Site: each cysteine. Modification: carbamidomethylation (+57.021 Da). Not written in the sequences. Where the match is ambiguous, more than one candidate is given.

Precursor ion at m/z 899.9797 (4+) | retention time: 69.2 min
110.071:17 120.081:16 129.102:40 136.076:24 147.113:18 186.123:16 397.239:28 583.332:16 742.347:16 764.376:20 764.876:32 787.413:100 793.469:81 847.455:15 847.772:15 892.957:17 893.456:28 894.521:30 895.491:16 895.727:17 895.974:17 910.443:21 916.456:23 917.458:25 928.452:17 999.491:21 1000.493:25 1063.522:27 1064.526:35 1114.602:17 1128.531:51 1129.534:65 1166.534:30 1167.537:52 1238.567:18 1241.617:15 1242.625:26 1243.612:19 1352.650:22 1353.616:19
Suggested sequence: LGKTEIVQLLLQHMAHPDAATTNGYTPLHISAR (60%); or something unlisted (40%)
Fragment ions:
y(5) 583.332
y(7) 793.469
y(7)^2 397.239
y(8) 894.521
y(10) 1114.602
y(17)^2 892.957
b(24)^3 847.455
y(23)-H2O^2 1242.625
precursor-H2O^4 895.491
precursor-NH3^4 895.727
H immonium 110.071
Y immonium 136.076
y(17)^2 13C 893.456
precursor-NH3^4 13C 895.974

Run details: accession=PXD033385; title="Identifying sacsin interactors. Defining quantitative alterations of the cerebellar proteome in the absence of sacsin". The study covers Homo sapiens and Mus musculus. Sample details: strain: C57BL/6; material: cerebellum; genotype: wild type; extract: whole tissue lysate (8 M urea); method: Orbitrap Exploris 480. enzyme=trypsin. How were the ions fragmented? By HCD.